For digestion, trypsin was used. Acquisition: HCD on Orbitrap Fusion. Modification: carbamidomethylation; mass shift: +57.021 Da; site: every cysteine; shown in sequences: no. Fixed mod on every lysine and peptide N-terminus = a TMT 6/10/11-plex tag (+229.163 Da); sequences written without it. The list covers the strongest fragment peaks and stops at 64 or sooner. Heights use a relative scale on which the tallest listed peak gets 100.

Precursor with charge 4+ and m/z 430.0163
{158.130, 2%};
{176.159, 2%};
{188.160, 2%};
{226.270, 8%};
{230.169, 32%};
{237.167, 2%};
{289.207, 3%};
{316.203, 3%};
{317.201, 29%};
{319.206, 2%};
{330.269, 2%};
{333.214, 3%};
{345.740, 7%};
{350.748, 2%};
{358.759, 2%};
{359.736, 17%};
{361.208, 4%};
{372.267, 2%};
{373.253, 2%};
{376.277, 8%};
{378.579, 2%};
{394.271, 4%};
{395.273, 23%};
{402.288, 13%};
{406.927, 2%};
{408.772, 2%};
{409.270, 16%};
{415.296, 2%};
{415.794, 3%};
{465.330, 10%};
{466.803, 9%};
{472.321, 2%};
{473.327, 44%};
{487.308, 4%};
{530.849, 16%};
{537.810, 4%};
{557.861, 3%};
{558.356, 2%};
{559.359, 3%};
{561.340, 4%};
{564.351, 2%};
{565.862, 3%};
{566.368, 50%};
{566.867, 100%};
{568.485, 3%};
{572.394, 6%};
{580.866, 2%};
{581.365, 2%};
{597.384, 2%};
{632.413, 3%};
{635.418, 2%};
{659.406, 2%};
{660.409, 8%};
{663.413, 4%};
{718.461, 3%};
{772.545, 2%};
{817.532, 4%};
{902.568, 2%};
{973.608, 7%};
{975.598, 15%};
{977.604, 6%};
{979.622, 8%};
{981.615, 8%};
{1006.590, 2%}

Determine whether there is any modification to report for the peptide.
No.

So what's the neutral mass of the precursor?
The neutral mass is 1716.036 Da, from (m/z − 1.00728) × 4.

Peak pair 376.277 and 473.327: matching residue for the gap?
The difference is 97.050, which corresponds to proline (P), residue mass 97.053.

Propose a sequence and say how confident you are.
#1 SIKDVNEPK (confidence 0.99)

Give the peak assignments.
473.327: y2
230.169: tag ion
317.201: b1
402.288: a2
376.277: y1
394.271: b3++
289.207: a1
237.167: y2++
902.568: b4

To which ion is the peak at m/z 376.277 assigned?
The peak at m/z 376.277 comes from y1, that is, the last residue (K), charge 1+.

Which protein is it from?
Dynein axonemal heavy chain 12 (DNAH12, Q6ZR08), residues 1456 to 1464.

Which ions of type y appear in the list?
y1 and y2.

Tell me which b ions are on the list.
b1, b3 and b4.